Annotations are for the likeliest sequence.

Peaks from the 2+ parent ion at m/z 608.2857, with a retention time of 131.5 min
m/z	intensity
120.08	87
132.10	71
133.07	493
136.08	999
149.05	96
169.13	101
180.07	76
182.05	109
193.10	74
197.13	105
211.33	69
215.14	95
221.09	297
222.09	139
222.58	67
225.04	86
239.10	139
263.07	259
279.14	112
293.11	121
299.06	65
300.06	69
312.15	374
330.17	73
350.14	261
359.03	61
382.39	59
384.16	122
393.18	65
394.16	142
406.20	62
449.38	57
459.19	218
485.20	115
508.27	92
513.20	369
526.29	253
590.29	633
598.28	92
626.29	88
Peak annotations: 132.10 = y1+ +L, 279.14 = y2+ +M[+15.9949], 394.16 = y3+ +D, 590.29 = y5+ +PV, 221.09 = b2+ +YG, 384.16 = b3+ +Y, 513.20 = b4+ +E, 626.29 = b5+ +I, 215.14 = y2-CH4SO+, 526.29 = y5-CH4SO+, 193.10 = a2+, 485.20 = a4+, 598.28 = a5+, 169.13 = PV-CO internal, 197.13 = PV internal, 263.07 = DM[+15.9949] internal, 293.11 = YE internal, 312.15 = PVD internal, 350.14 = GYE internal, 459.19 = PVDM[+15.9949] internal, 136.08 = imm Y
Candidate peptides:
1. YGYEIPVDM[+15.9949]L (confidence 0.99)
Mods: oxidation on M9
Monoisotopic mass: 1214.5529 Da
Matched intensity: 71%
Bond coverage: 7 of 9

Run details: Sample origin: Danio rerio. Zebrafish carrying CRISPR knockout alleles of naa80, the actin N-terminal acetyltransferase, were used to test whether Naa80 acetylates actins in vivo. Skeletal muscle, heart and gut from wild-type, heterozygous and homozygous (two allele) adult fish were analysed by shotgun proteomics to read actin N-terminal acetylation status. Sample conditions: material: gut; genotype: wild type. Cleaved with trypsin. The instrument was Orbitrap Exploris 480, and the fragmentation method was HCD.